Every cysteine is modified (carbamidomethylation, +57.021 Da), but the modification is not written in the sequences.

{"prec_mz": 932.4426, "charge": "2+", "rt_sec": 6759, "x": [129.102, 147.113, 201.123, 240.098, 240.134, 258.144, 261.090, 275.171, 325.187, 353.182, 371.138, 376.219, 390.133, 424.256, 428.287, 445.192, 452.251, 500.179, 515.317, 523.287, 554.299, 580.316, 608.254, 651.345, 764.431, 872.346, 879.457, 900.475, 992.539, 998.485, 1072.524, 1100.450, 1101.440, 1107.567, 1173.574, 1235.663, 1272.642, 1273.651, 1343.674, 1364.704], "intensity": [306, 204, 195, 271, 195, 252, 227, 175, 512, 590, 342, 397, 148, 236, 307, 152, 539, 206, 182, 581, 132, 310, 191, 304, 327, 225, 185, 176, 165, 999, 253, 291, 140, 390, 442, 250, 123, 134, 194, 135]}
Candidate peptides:
  [-17.0265]-QQMEEKDLDIAGFTQK | secure, 99%
Mods: cyclisation to pyroglutamate on the N-terminus
Precursor mass error: -0.7 ppm
Intensity explained: 47%
Backbone bonds with an ion: 13 of 15
From protein: Unconventional myosin-XVIIIa (Myo18a, Q9JMH9)
Protein's organism: Mus musculus
Neutral mass: 1862.871 Da
Order not shown by the fragments: Q1-Q2, A11-G12
Peak assignments:
523.29,y4
376.22,y3
1107.57,y10
371.14,b3
764.43,y7
129.10,y1-H2O
651.35,y6
1100.45,b9
240.10,b2
258.14,y2-NH3
1235.66,y11
261.09,internal ME
872.35,b7
500.18,b4
147.11,y1
879.46,y8
275.17,y2
992.54,y9
390.13,internal MEE
1364.70,y12

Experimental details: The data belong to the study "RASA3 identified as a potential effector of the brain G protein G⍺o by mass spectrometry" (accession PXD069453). Organism: Mus musculus. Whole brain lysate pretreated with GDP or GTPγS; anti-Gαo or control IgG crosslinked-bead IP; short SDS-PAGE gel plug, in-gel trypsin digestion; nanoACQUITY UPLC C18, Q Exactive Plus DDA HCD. Digestion enzyme: trypsin. Fragment spectra were generated by HCD and measured on Q Exactive Plus.